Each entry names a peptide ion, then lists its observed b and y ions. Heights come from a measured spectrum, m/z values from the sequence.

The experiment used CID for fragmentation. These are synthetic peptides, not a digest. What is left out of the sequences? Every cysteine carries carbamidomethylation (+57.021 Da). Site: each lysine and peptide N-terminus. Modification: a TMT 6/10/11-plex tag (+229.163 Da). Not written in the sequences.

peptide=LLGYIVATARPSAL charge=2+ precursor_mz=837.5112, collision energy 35
343.2543 45 b1+
387.2238 10 y4+
456.3383 34 b2+
513.3598 34 b3+
543.3250 7 y5+
614.3621 13 y6+
644.4030 78 b10++
676.4232 67 b4+
692.9293 3 b11++
715.4097 20 y7+
736.4454 11 b12++
771.9639 27 b13++
786.4468 43 y8+
789.5072 69 b5+
885.5153 65 y9+
888.5756 43 b6+
959.6127 33 b7+
998.5993 47 y10+
1060.6604 13 b8+
1131.6975 4 b9+
1161.6626 27 y11+
1218.6841 100 y12+
1287.7986 10 b10+
1331.7682 78 y13+

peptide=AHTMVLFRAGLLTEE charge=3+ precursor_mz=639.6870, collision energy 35
270.1606 2 b3++
277.1030 4 y2+
301.2073 1 b1+
335.6808 6 b4++
378.1507 9 y3+
385.2151 13 b5++
438.2662 2 b2+
441.7571 9 b6++
491.2348 10 y4+
515.2913 4 b7++
518.2771 3 y9++
539.3139 6 b3+
574.8192 12 y10++
593.3419 24 b8++
604.3188 14 y5+
624.3533 9 y11++
628.8604 10 b9++
657.3712 16 b10++
661.3403 3 y6+
670.3544 5 b4+
689.8736 1 y12++
713.9131 52 b11++
732.3774 7 y7+
740.3974 2 y13++
769.4228 5 b5+
770.4552 100 b12++
808.9269 1 y14++
820.9790 70 b13++
882.5069 5 b6+
885.5003 55 b14++
888.4785 4 y8+
1035.5470 5 y9+
1148.6310 3 y10+
1247.6995 2 y11+

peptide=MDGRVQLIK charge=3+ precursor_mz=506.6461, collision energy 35
345.1837 4 b4++
361.2107 2 b1+
376.2757 16 y1+
394.7180 1 b5++
458.7473 3 b6++
476.2376 46 b2+
489.3598 16 y2+
493.3396 1 y6++
515.2892 3 b7++
521.8503 100 y7++
533.2591 1 b3+
571.8313 5 b8++
579.3638 5 y8++
602.4438 7 y3+
730.5024 2 y4+
829.5709 3 y5+

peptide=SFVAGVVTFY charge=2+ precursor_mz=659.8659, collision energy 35
329.1496 25 y2+
430.1973 31 y3+
529.2657 75 y4+
563.3391 6 b3+
756.3926 6 y7+
790.4661 100 b6+
889.5345 56 b7+
990.5822 31 b8+

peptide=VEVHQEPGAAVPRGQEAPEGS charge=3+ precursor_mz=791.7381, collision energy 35
389.1667 19 y4+
411.7372 27 b5++
458.2812 1 b2+
460.2038 5 y5+
476.2585 57 b6++
514.2438 2 y10++
524.7849 4 b7++
553.2956 5 b8++
563.7780 1 y11++
588.8141 14 b9++
589.2464 9 y6+
624.3327 38 b10++
634.8151 1 y13++
663.3259 6 y14++
673.8669 52 b11++
694.4086 8 b4+
711.8522 57 y15++
717.3050 3 y7+
722.3933 1 b12++
774.3264 30 y8+
776.3735 8 y16++
800.4438 1 b13++
822.4671 13 b5+
828.9546 2 b14++
840.4028 1 y17++
892.9839 7 b15++
930.4276 2 y9+
951.5097 53 b6+
957.5052 25 b16++
958.4665 6 y19++
993.0237 100 b17++
1027.4803 52 y10+
1105.5840 2 b8+
1126.5487 6 y11+
1134.5822 1 b20++
1197.5858 8 y12+
1268.6229 1 y13+
1325.6444 2 y14+
1346.7266 1 b11+
1422.6971 26 y15+
1551.7397 1 y16+

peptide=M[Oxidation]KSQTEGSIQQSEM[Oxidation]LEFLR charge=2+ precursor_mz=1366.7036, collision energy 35
1050.6018 25 b5+
1168.5667 25 y9+
1178.6045 25 y18++
1179.6444 75 b6+
1279.6477 50 b18++
1296.6252 25 y10+
1323.6979 25 b8+
1436.7820 50 b9+
1553.7628 100 y13+
1692.8990 25 b11+
1783.8531 25 y15+

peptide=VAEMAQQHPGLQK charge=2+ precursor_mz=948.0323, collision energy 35
329.2386 4 b1+
376.2757 7 y1+
400.2757 4 b2+
504.3343 6 y2+
529.3184 14 b3+
617.4184 5 y3+
618.3565 1 y9++
660.3588 13 b4+
674.4398 11 y4+
696.3688 1 b11++
731.3959 13 b5+
748.3981 4 y11++
760.3981 2 b12++
771.4926 100 y5+
783.9166 4 y12++
859.4545 18 b6+
908.5515 13 y6+
987.5131 33 b7+
1036.6101 3 y7+
1124.5720 39 b8+
1164.6687 3 y8+
1235.7058 7 y9+
1278.6462 1 b10+
1366.7462 6 y10+
1391.7303 4 b11+
1495.7888 2 y11+
1519.7888 4 b12+
1566.8259 5 y12+

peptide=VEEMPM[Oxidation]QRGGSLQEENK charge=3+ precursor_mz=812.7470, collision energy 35
587.3238 100 b3+
619.3613 50 y3+
718.3643 100 b4+
748.4039 50 y4+
780.8892 100 b12++
925.4586 100 y14++
973.9611 50 b15++